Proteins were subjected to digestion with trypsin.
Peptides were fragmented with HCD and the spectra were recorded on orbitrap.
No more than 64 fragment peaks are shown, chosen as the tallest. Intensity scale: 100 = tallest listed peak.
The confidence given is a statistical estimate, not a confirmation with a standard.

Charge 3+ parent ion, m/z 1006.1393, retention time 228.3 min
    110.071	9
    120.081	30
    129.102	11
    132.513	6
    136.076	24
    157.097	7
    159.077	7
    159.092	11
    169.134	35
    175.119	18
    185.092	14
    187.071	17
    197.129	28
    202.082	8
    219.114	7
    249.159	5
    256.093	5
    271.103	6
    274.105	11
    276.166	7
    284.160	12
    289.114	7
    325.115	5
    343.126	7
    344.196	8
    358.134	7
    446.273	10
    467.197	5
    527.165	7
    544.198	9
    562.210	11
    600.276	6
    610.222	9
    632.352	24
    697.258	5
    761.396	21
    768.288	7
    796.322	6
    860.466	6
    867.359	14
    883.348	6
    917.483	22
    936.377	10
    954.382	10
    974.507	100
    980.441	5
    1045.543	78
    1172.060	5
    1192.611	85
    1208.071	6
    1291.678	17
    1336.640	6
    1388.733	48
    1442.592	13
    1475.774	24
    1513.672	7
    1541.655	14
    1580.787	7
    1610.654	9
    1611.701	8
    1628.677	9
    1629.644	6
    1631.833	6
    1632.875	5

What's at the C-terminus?
That is arginine (R).

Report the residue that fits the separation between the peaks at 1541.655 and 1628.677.
The interval measures 87.022 and matches serine (S), residue mass 87.032.

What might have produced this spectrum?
{"ADSSNSIAGDNHDTGVSPVFAGGVEWAVTR": "99%"}

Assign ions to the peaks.
974.507,y9+
1192.611,y11+
1045.543,y10+
1388.733,y13+
169.134,internal PV-CO
120.081,imm(F)
197.129,internal PV
632.352,y5+
1475.774,y14+
917.483,y8+
761.396,y6+
175.119,y1+
1291.678,y12+
187.071,b2+
185.092,internal SP
1541.655,b16+
1442.592,b15+
284.160,internal VSP
129.102,internal GV-CO
562.210,b6+
274.105,b3+
159.092,imm(W)
446.273,y4+
110.071,imm(H)
544.198,b6-H2O+
1628.677,b17+
344.196,internal PVF
202.082,internal SN
358.134,internal AGDN
157.097,internal GV
289.114,internal SSN
219.114,internal FA
276.166,y2+
159.077,a2+
343.126,b4-H2O+
860.466,y7+
271.103,internal SSN-H2O
256.093,b3-H2O+

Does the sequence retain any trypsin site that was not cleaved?
Missed sites: 0.

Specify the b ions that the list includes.
b2, b3, b6, b15, b16 and b17.

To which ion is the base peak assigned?
m/z 974.507 is due to y9+, that is, the last 9 residues (GGVEWAVTR), charge 1+.

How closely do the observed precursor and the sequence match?
theoretical_mz=1006.1392; error=+0.1 ppm.